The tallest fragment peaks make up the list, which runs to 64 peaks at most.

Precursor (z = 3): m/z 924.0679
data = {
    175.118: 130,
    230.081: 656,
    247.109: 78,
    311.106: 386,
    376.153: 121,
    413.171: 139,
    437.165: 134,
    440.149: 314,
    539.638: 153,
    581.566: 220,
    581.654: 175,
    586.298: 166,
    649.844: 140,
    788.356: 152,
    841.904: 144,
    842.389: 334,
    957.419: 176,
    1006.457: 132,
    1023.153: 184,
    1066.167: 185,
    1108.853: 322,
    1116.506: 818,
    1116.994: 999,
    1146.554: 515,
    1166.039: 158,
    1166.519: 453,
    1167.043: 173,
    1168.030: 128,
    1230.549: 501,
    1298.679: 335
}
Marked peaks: 175.12: y1 | 586.30: y5 | 788.36: y7 | 841.90: y14^2 | 1006.46: y17^2 | 1116.51: y19^2 | 1166.04: y20^2 | 1230.55: y21^2 | 311.11: b2 | 440.15: b3 | 247.11: b2-CH4SO | 376.15: b3-CH4SO
First choice: YM[Oxidation]EVGYVDDTEFVRFDSDAENPR, probability 0.90
Mods: oxidation on M2
Elemental formula: C120H172N30O44S
Mass error: -1.6 ppm
Matched intensity: 36%
Bond coverage: 8 of 22
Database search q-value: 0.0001

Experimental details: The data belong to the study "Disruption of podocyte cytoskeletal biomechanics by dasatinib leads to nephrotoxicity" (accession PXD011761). The sample was prepared from Mus musculus. The sample: strain: conditionally immortalized mouse podocyte line; material: differentiated podocytes (cultured cells); treatment: dasatinib; dose: 2 µM; time: 1 h treatment; extract: phosphotyrosine immunoprecipitation, in-gel trypsin digest. Cleavage enzyme: trypsin. MS used: Q Exactive.